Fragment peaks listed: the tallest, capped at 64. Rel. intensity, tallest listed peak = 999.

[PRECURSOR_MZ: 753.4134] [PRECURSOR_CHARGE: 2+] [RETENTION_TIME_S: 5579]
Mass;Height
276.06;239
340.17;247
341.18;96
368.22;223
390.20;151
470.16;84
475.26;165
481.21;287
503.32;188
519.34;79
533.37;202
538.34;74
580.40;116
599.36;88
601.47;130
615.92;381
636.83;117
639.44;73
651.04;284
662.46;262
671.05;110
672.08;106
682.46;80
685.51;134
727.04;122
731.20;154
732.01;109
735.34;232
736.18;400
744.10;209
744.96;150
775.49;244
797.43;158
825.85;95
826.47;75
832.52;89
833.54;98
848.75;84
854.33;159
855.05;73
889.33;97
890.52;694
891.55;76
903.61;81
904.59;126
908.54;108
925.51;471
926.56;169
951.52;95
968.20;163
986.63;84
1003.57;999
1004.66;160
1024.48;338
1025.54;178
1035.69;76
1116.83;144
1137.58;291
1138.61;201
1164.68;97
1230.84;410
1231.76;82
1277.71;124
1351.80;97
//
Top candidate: FQNIIDIEHQLK[Label:13C(6)15N(2)] (prob. 99%)
Mods: a heavy SILAC label on K12; Theoretical neutral mass: 1504.8129 Da; Matched intensity: 38%; Bond coverage: 8 of 11; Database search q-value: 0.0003; From protein: Carbamoyl phosphate synthase large chain (carB, A6QGA4); Residues: 462-473; Observed mass: 1504.812 Da
Fragment ions: 1003.57 = y8, 890.52 = y7, 1230.84 = y10, 615.92 = y10++, 662.46 = y5, 775.49 = y6, 276.06 = b2, 533.37 = y4, 503.32 = b4, 475.26 = a4, 1004.66 = y8 M+1, 390.20 = b3, 1351.80 = b11, 599.36 = b5-NH3, 1231.76 = y10 M+1, 891.55 = y7 M+1, 826.47 = b7-H2O

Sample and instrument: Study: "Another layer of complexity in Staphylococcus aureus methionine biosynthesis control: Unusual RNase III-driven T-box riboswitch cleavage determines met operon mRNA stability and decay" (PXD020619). Organism of origin: Staphylococcus aureus subsp. aureus str. Newman. For digestion, trypsin was used. Fragmentation method: CID. Expect fragment mass errors of up to 0.5 m/z.